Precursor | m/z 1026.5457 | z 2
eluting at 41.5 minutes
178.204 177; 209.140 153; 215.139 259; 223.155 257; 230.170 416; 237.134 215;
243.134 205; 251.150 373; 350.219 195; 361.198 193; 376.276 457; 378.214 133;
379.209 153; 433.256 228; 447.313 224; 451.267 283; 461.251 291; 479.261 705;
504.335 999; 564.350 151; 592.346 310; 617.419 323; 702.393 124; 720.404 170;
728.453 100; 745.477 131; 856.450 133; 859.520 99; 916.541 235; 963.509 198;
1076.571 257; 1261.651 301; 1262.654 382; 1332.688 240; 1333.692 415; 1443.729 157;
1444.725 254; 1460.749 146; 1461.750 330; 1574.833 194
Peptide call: EIVHIQAGQC(+57.02)GNQIGAK(+229.16) [0.50] or EIVHLQAGQC(+57.02)GNQIGAK(+229.16) [0.50]
The sequence fits with Ile and with Leu.
Annotated peaks under the best match:
internal VH-CO	209.140
a2	215.139
internal HI-CO	223.155
intact tag	230.170
internal VH	237.134
b2	243.134
internal HI	251.150
internal IVH	350.219
y1	376.276
internal HIQ	379.209
y2	447.313
a4	451.267
b4-H2O	461.251
b4	479.261
y3	504.335
a5	564.350
b5	592.346
y4	617.419
b6-H2O	702.393
b6	720.404
y5-NH3	728.453
y5	745.477
y6	859.520
y7	916.541
y8	1076.571
y10	1261.651
y10 iso1	1262.654
y11	1332.688
y12-NH3	1443.729
y12-NH3 iso1	1444.725
y12	1460.749

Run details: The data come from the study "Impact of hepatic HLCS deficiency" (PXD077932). Origin (species): Mus musculus. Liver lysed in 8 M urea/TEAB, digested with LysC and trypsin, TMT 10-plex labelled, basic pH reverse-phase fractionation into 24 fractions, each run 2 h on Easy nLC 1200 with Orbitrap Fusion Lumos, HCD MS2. Cleaved with trypsin. Acquisition: HCD on Orbitrap Fusion Lumos.